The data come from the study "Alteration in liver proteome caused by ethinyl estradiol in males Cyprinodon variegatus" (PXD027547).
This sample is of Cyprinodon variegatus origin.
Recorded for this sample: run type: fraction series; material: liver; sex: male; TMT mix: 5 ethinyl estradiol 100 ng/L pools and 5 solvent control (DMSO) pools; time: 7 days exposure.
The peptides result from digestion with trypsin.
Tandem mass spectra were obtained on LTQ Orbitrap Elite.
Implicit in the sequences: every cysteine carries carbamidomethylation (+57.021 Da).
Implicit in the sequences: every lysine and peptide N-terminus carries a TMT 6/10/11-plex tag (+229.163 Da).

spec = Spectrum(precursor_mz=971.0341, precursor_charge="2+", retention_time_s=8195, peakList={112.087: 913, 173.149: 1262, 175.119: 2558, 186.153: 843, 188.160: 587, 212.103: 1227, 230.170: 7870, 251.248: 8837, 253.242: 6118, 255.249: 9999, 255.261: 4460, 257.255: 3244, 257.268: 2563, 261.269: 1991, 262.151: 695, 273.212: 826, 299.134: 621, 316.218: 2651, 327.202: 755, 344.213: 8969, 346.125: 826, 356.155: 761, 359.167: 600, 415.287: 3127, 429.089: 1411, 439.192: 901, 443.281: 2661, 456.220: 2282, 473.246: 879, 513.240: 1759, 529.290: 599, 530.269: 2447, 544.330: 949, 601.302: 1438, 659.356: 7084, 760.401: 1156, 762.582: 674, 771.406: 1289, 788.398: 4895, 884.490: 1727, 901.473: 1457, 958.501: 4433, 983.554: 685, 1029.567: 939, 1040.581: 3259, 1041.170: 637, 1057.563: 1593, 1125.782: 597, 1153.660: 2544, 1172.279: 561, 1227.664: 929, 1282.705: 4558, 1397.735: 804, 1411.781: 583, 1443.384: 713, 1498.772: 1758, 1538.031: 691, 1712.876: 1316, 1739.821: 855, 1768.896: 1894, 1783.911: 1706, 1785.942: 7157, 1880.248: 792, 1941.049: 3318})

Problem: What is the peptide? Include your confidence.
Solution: NVTDEIGVLGIAGPNSR
Probability: 0.99

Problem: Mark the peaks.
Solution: 112.087 = imm R-NH3 | 175.119 = y1 | 212.103 = PN internal | 230.170 = intact tag | 262.151 = y2 | 299.134 = PNS internal | 316.218 = a1 | 327.202 = GVLG internal | 344.213 = b1 | 346.125 = TDE internal | 356.155 = GPNS internal | 359.167 = y3-NH3 | 415.287 = a2 | 443.281 = b2 | 456.220 = y4-NH3 | 473.246 = y4 | 513.240 = y5-NH3 | 530.269 = y5 | 544.330 = b3 | 601.302 = y6 | 659.356 = b4 | 760.401 = a5 | 771.406 = y8 | 788.398 = b5 | 884.490 = y9 | 901.473 = b6 | 958.501 = b7 | 983.554 = y10 | 1040.581 = y11 | 1057.563 = b8 | 1153.660 = y12 | 1227.664 = b10 | 1282.705 = y13 | 1397.735 = y14 | 1411.781 = b12 | 1498.772 = y15 | 1941.049 = parent

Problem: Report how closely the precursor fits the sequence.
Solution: Computed m/z 971.0338, giving +0.3 ppm error.

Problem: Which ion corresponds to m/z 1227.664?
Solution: The ion at m/z 1227.664 is b10, corresponding to the first 10 residues (NVTDEIGVLG), charge 1+.